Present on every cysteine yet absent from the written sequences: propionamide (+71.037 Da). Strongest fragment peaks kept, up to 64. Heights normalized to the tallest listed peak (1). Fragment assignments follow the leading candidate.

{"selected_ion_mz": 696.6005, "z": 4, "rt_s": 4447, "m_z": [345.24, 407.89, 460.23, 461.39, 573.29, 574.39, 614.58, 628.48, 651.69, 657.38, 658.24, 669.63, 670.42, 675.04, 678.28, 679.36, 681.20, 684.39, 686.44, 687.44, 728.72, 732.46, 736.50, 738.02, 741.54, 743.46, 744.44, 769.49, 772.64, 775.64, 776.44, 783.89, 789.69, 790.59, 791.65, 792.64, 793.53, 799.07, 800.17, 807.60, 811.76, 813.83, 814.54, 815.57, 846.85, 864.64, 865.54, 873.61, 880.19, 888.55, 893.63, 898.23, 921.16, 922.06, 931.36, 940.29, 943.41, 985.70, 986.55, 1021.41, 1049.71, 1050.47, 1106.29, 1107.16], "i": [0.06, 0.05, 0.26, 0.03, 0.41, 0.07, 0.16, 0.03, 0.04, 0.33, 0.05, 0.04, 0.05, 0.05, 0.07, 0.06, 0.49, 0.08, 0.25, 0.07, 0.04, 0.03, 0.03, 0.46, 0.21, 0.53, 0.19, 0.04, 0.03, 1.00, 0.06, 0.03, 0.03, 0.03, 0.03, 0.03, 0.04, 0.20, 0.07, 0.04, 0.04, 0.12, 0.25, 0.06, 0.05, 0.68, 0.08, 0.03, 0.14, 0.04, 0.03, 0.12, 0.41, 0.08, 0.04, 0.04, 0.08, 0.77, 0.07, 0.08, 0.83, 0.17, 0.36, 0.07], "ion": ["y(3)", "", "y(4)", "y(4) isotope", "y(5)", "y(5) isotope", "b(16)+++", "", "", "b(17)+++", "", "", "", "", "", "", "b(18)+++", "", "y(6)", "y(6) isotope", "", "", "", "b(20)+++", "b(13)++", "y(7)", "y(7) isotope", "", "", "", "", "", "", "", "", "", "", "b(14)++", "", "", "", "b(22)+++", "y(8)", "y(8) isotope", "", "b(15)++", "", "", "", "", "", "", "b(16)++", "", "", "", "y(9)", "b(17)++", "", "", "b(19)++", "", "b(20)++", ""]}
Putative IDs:
1) KNIGYDVSDDKFVDMLEAGIIDPTK - 99%
Modified residues: none | Calculated monoisotopic mass: 2782.3735 Da | Precursor mass error: -0.2 ppm | Share of listed intensity explained: 70% | Residues whose order the peaks leave open: K1-V13, P23-K25

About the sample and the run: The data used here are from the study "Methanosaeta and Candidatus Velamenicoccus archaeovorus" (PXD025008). Sample conditions: run type: fraction series; organism: Methanosaeta and Candidatus Velamenicoccus archaeovorus (enrichment culture); material: cells; medium: methanogenic medium with limonene as carbon source; extract: 10 000 S pellet (10kS cells); fraction: gel slice 10. The sample was digested using trypsin. The fragmentation method was CID, and the measurements were made on LTQ Orbitrap Velos. Fragments were measured at unit resolution, so match them within 0.5 m/z.